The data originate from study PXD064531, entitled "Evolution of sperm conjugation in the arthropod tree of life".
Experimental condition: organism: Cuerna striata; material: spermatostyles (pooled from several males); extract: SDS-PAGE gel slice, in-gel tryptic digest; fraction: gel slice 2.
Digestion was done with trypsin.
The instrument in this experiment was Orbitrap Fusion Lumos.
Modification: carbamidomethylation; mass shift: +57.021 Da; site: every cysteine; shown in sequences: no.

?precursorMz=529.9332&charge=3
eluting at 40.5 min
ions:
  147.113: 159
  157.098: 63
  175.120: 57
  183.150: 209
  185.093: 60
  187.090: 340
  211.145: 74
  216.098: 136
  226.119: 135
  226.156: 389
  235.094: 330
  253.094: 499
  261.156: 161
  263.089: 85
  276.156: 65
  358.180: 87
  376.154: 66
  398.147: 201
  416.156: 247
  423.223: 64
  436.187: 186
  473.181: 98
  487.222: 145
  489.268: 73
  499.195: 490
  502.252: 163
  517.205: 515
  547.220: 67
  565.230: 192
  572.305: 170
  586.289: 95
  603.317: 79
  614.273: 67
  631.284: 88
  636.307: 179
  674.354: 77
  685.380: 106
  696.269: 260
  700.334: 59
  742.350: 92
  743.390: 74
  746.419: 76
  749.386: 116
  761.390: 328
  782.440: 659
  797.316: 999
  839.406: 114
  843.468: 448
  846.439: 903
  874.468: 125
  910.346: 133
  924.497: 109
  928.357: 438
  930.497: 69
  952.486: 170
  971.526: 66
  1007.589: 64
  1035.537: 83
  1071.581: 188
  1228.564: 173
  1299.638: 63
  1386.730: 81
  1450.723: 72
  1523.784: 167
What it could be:
1) HDYTPKPIM(ox)EVNK 0.99
Chemical formula: C70H110N18O22S
Calculated mass: 1586.7763 Da
Error: +0.9 ppm
Explained intensity: 48%
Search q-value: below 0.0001
Stretches of unproven order: P5-K6
Peak labels:
147.113 y1
253.094 b2
261.156 y2
358.180 PIM(ox) internal
376.154 M(ox)EV internal
398.147 b3-H2O
416.156 b3
487.222 PIM(ox)E internal
489.268 y4
499.195 b4-H2O
517.205 b4
572.305 y5-CH4SO
586.289 PIM(ox)EV internal
636.307 y5
700.334 PIM(ox)EVN internal
742.350 b6
749.386 y6
782.440 y7-CH4SO
839.406 b7
846.439 y7
924.497 a8
952.486 b8
1007.589 y9-CH4SO
1071.581 y9
1228.564 b10
1386.730 y12-CH4SO
1450.723 y12
Likely co-fragmented peptide: MMTMECEK [z=2] - b2 263.089, y2 276.156, y3 436.187, y4 565.230, y5 696.269, y6 797.316, y7 928.357